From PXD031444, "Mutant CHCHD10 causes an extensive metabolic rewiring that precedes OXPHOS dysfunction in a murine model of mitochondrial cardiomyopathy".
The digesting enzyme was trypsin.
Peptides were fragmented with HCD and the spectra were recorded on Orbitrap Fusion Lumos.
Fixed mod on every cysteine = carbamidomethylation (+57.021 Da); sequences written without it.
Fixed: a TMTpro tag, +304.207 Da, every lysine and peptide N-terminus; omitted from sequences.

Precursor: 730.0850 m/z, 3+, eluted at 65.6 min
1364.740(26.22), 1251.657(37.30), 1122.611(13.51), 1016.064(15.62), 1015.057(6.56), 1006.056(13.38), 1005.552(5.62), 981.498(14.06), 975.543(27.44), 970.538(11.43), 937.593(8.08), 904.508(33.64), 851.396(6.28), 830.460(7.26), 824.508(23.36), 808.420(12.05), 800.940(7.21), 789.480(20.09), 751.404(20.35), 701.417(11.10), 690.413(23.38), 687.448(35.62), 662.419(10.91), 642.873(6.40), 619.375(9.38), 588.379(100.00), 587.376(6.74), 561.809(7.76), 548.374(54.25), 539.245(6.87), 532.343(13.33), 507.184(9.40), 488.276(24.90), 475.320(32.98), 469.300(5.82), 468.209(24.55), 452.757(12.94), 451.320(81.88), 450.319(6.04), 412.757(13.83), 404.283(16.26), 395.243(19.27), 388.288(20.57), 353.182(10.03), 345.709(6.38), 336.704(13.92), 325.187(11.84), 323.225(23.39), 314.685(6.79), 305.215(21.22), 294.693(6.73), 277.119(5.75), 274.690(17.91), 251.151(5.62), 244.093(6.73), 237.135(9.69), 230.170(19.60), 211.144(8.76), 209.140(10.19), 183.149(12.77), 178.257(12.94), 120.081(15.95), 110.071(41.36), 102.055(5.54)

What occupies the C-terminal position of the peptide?
K, lysine.

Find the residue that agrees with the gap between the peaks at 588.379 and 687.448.
The step is 99.069; valine (V) has residue mass 99.068 and matches it.

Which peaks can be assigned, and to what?
y1 = 451.32 | y2 = 588.38 | y2^2 = 294.69 | y3 = 687.45 | y4 = 824.51 | y4^2 = 412.76 | y5 = 937.59 | y5^2 = 469.30 | y8^2 = 642.87 | b3 = 532.34 | b4 = 619.38 | b5 = 690.41 | b6 = 789.48 | b7 = 904.51 | b8 = 975.54 | b9 = 1122.61 | b10 = 1251.66 | b11 = 1364.74 | b12^2 = 751.40 | b13^2 = 800.94 | a5 = 662.42 | internal HV-CO = 209.14 | internal HV = 237.14 | internal IH = 251.15 | internal FE = 277.12 | imm. E = 102.06 | imm. H = 110.07 | imm. F = 120.08 | tag ion = 305.22

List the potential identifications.
GGLSAVDAFEIHVHK, high, 99%

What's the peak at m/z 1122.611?
The peak at m/z 1122.611 is b9: the first 9 residues (GGLSAVDAF), charge 1+.

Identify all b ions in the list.
b3, b4, b5, b6, b7, b8, b9, b10, b11, b12 and b13.

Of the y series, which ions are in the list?
y1, y2, y3, y4, y5 and y8.

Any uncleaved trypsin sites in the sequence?
The peptide contains none.